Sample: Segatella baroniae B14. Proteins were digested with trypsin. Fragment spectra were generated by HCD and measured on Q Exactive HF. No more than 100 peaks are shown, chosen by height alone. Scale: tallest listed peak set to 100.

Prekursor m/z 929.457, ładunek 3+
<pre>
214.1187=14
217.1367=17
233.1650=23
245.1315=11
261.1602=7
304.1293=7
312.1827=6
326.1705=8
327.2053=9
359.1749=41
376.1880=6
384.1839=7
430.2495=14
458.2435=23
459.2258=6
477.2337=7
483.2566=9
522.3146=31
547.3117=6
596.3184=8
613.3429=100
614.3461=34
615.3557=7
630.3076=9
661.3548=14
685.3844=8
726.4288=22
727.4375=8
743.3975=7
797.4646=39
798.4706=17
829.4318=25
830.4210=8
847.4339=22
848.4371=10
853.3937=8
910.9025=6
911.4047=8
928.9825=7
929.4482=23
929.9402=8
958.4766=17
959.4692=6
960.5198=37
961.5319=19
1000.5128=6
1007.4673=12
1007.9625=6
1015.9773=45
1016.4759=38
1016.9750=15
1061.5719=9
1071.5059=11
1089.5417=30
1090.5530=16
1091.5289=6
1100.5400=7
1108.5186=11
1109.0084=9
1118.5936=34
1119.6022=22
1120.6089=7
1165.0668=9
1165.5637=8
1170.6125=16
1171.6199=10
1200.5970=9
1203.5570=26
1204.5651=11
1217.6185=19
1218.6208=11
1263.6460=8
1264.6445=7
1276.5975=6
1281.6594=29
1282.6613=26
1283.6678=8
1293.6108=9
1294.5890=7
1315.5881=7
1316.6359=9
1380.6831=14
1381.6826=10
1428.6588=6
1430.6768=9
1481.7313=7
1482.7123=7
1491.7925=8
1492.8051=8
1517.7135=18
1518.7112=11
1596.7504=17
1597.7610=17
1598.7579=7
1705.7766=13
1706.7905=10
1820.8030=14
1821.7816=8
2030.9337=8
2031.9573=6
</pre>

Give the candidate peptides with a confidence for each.
MLNVIGQPIDGMSNLNMEGSYPIHR [90%]

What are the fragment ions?
1015.9773 (y18++), 359.1749 (b3), 1016.4759 (y18++ iso1), 522.3146 (y4), 1203.5570 (y10), 829.4318 (y7), 929.4482 (p+++), 458.2435 (b4), 1517.7135 (y13), 217.1367 (a2), 958.4766 (y8), 1016.9750 (y18++ iso2), 430.2495 (a4), 1820.8030 (y16), 1705.7766 (y15), 1007.4673 (y18-NH3++), 1071.5059 (y9-H2O), 1108.5186 (y20++), 1204.5651 (y10 iso1), 245.1315 (b2), 1518.7112 (y13 iso1), 1706.7905 (y15 iso1), 327.2053 (internal-LNV), 1316.6359 (y11), 1165.0668 (y21++), 1430.6768 (y12), 326.1705 (internal-PID), 685.3844 (y5), 2030.9337 (y18), 853.3937 (y15++), 1165.5637 (y21++ iso1), 911.4047 (y16++ iso1), 1007.9625 (y18-NH3++ iso1), 910.9025 (y16++), 312.1827 (y2)

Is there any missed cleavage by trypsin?
None were missed.

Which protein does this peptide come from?
ATP synthase subunit beta (atpD, D8DW44), residues 97 to 121.

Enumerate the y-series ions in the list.
y2, y4, y5, y7, y8, y10, y11, y12, y13, y15, y16, y18, y20 and y21.